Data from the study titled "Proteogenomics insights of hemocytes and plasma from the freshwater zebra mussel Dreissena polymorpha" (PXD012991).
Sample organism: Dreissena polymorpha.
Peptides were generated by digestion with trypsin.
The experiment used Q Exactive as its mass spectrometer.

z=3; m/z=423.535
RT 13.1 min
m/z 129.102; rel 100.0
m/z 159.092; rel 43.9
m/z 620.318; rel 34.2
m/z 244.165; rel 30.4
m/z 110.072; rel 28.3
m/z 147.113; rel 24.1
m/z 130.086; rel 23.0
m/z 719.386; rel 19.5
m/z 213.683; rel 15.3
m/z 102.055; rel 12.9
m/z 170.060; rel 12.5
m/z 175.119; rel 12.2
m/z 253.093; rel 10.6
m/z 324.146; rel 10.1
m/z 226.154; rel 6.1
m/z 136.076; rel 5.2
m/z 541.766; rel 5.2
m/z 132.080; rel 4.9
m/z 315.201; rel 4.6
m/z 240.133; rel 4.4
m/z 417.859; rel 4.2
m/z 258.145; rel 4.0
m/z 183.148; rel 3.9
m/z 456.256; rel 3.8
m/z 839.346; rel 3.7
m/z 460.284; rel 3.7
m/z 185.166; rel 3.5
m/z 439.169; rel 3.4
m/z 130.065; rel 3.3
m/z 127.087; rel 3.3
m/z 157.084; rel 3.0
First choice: WHDEEKEAPK, probability 0.99
Mods: none; Formula: C56H81N15O19; Theoretical neutral mass: 1267.5833 Da; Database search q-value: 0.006; Source protein: SH3 domain-containing protein (DPMN_053026, A0A9D4CMY5); Organism: Dreissena polymorpha; Observed mass: 1267.583 Da; Order not shown by the fragments: E4-E7
Fragment matches: 102.06 (imm. E); 110.07 (imm. H); 129.10 (y1-18); 130.09 (y1-17); 147.11 (y1); 159.09 (imm. W); 226.15 (y2-18); 244.17 (y2); 315.20 (y3); 324.15 (b2); 417.86 (precursor-17^3+); 439.17 (b3); 541.77 (y9^2+)